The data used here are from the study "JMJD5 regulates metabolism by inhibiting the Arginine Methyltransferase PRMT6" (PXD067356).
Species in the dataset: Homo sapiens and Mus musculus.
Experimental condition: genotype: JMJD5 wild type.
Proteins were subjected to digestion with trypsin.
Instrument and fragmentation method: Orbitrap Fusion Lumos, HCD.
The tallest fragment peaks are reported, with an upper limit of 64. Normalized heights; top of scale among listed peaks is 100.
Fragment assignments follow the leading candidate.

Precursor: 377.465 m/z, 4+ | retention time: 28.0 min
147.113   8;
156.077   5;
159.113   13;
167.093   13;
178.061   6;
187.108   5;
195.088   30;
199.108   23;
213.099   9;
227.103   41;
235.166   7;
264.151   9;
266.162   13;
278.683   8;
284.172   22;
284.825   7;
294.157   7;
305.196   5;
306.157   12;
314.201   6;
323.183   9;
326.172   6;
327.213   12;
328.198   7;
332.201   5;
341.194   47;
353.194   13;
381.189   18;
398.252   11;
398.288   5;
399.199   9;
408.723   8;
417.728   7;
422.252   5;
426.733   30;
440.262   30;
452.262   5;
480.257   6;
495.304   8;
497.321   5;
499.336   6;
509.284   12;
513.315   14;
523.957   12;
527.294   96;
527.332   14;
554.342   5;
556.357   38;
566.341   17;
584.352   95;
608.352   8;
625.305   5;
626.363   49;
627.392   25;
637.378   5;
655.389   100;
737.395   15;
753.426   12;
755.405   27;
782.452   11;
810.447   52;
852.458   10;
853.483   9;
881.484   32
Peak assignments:
- y_1 +K, 147.113
- y_2 +H, 284.172
- y_3 +G, 341.194
- y_4 +V, 440.262
- y_5 +S, 527.294
- y_5^2, 264.151
- y_6 +V, 626.363
- y_7 +E, 755.405
- y_8 +P, 852.458
- y_8^2, 426.733
- y_8^3, 284.825
- b_4, 398.252
- b_5 +V, 497.321
- b_6 +S, 584.352
- b_7 +A, 655.389
- b_7^2, 328.198
- b_9 +PE, 881.484
- y_2-H2O, 266.162
- y_3-H2O, 323.183
- y_4-H2O, 422.252
- y_5-H2O, 509.284
- y_6-H2O, 608.352
- y_7-H2O, 737.395
- y_8-H2O^2, 417.728
- b_6-H2O, 566.341
- b_7-H2O, 637.378
- a_6, 556.357
- a_7, 627.392
- internal VS-CO, 159.113
- internal GH-CO, 167.093
- internal VS, 187.108
- internal GH, 195.088
- internal PE-CO, 199.108
- internal PE, 227.103
- internal VGH, 294.157
- internal PEV, 326.172
- internal GLR, 327.213
- internal SVGH, 381.189
Possible peptides:
1) AGLRVSAPEVSVGHK, probability 0.99
Modified residues: none
Formula: C65H111N21O20
Theoretical neutral mass: 1505.8314 Da
Intensity explained: 78%
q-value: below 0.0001
Protein: Neuroblast differentiation-associated protein AHNAK (AHNAK, Q09666)
Observed mass: 1505.831 Da